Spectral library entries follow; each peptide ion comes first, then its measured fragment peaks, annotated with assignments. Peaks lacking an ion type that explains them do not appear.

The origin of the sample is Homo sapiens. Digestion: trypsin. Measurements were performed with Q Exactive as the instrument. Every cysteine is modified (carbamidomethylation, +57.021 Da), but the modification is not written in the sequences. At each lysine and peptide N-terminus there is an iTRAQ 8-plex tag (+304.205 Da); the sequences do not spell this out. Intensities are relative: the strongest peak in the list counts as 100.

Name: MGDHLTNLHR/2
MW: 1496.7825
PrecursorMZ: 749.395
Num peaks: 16
110.07 100 imm H
112.09 5 imm R-NH3
158.09 15 y1-NH3
175.12 84 y1
310.11 4 internal-GDH
312.18 7 y2
436.25 19 b1
493.27 4 b2
608.30 29 b3
640.35 16 y5
740.39 4 prec-H2O^2+
753.44 6 y6
873.46 4 y7-NH3
890.50 54 y7
1055.54 6 b7-H2O
1062.55 15 y9
Certainty: 99%